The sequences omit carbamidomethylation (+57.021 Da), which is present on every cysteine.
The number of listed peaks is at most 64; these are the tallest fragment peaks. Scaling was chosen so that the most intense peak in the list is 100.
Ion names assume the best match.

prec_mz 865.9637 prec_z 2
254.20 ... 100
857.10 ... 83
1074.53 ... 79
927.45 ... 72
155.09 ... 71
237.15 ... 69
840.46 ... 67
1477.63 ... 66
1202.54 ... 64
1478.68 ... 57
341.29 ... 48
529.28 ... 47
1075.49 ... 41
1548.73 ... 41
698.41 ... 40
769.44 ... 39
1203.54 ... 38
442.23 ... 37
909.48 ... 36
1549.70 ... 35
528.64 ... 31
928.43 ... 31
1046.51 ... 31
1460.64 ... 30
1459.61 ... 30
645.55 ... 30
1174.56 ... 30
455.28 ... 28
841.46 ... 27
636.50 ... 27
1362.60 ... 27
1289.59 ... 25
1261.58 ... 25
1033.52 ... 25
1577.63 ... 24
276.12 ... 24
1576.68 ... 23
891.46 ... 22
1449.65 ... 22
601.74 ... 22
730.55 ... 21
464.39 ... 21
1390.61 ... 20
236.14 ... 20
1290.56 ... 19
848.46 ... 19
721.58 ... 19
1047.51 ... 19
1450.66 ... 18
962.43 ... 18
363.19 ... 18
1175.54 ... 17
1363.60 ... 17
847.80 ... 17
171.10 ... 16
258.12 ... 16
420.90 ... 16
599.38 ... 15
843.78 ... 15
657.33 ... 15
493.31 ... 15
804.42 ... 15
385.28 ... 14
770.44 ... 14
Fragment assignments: 155.09 is y_1 +K[+8.0142] | 254.20 is y_2 +V | 341.29 is y_3 +S | 442.23 is y_4 +T | 529.28 is y_5 +S | 657.33 is y_6 +Q | 804.42 is y_7 +F | 891.46 is y_8 +S | 962.43 is y_9 +A | 1033.52 is y_10 +A | 599.38 is b_5 | 698.41 is b_6 +V | 769.44 is b_7 +A | 840.46 is b_8 +A | 420.90 is b_8++ | 927.45 is b_9 +S | 464.39 is b_9++ | 1074.53 is b_10 +F | 1202.54 is b_11 +Q | 601.74 is b_11++ | 1289.59 is b_12 +S | 645.55 is b_12++ | 1390.61 is b_13 +T | 1576.68 is b_15 +SV | 909.48 is b_9-H2O | 1459.61 is b_14-H2O | 1460.64 is b_14-NH3 | 1174.56 is a_11 | 1261.58 is a_12 | 236.14 is b_2-H2O or y_2-H2O | 237.15 is b_2-NH3 or y_2-NH3 | 730.55 is y_14-H2O++ or b_14-H2O++ | 1362.60 is y_13-H2O or a_13 | 1477.63 is y_14 or b_14 | 857.10 is precursor-H2O++ | 770.44 is b_7 iso1 | 841.46 is b_8 iso1 | 928.43 is b_9 iso1 | 1075.49 is b_10 iso1 | 1203.54 is b_11 iso1 | 1290.56 is b_12 iso1 | 1577.63 is b_15 iso1
Rank 1: SR[+10.0083]PFTVAASFQSTSVK[+8.0142], probability 99%
Mods: a heavy SILAC label on R2 and a heavy SILAC label on K16; Elemental formula: C64[13C]12H121N15[15N]6O24; Mass error: +0.6 ppm; Share of listed intensity explained: 75%; Cleavages seen: 11 of 15; From protein: LIM domain and actin-binding protein 1 (LIMA1, Q9UHB6); Position in protein: 588-603; Taxon: Homo sapiens

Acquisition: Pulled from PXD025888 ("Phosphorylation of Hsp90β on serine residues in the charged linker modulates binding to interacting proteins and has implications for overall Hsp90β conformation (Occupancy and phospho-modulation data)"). Taxon: Homo sapiens. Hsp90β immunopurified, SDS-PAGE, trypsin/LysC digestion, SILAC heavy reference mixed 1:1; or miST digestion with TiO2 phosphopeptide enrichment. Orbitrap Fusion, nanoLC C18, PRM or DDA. Measurements were performed with Orbitrap Fusion as the instrument. The fragment scans are low resolution (about ±0.5 m/z).